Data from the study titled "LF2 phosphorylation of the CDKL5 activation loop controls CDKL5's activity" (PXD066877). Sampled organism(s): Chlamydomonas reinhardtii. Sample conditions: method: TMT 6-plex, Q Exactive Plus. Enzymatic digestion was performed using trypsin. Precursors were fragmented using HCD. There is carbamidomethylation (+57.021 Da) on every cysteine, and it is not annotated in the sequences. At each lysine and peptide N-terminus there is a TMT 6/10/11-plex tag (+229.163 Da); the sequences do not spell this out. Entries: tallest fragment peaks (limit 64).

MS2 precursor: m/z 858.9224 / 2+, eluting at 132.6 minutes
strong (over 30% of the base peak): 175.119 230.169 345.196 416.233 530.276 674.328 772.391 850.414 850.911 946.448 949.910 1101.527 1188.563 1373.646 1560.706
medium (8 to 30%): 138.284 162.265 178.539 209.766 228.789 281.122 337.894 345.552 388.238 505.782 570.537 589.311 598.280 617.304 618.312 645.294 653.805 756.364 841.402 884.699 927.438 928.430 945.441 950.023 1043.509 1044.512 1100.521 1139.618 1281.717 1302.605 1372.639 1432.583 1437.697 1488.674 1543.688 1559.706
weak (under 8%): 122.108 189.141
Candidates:
* DANSGPSSPGGSAVER - 99%
Mods: only the fixed ones | Molecular formula: C66[13C]4H114N21[15N]O28 | Error: +1.5 ppm | Share of listed intensity explained: 55% | Protein: Uncharacterized protein (CHLRE_06g291850v5, A0A2K3DQB9) | Neutral mass: 1715.830 Da
Fragment annotation:
m/z 175.119: y1
m/z 230.169: whole tag
m/z 345.196: b1
m/z 388.238: a2
m/z 416.233: b2
m/z 530.276: b3
m/z 589.311: a4
m/z 617.304: b4
m/z 618.312: y6
m/z 674.328: b5
m/z 772.391: y8
m/z 850.414: p-NH3++
m/z 850.911: p-NH3++ isotope
m/z 927.438: b8-H2O
m/z 945.441: b8
m/z 946.448: y10
m/z 1043.509: y11
m/z 1044.512: y11 isotope
m/z 1100.521: y12
m/z 1372.639: y15